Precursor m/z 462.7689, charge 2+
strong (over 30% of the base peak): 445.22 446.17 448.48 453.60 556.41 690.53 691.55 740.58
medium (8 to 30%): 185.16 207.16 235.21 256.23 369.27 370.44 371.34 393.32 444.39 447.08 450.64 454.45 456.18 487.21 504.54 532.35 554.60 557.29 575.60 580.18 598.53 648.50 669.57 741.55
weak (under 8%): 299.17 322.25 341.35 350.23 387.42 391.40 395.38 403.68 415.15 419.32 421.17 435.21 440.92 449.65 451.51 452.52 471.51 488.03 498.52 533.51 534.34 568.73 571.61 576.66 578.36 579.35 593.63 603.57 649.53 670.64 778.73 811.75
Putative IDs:
  LAALYAFR (0.99)
PTMs: none
Molecular formula: C45H69N11O10
Calculated monoisotopic mass: 923.5229 Da
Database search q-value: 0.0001
Precursor neutral mass: 923.523 Da
Order not fixed by the main ion series: L1-A2, F7-R8
Annotation:
| m/z | ion |
|---|---|
| 322.25 | y2 |
| 393.32 | y3 |
| 556.41 | y4 |
| 669.57 | y5 |
| 740.58 | y6 |
| 185.16 | b2 |
| 256.23 | b3 |
| 369.27 | b4 |
| 532.35 | b5 |
| 603.57 | b6 |
| 341.35 | a4 |
| 453.60 | p-H2O²⁺ |
| 533.51 | b5 isotope |
| 557.29 | y4 isotope |
| 670.64 | y5 isotope |
| 741.55 | y6 isotope |

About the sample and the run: The sample comes from Selaginella moellendorffii. Recorded for this sample: run type: fraction series; material: green tissue; extract: native protein extract, size exclusion chromatography; fraction: SEC fraction 20. Cleavage enzyme: trypsin. What were the spectra measured on? Orbitrap Fusion Lumos. Expect fragment mass errors of up to 0.5 m/z.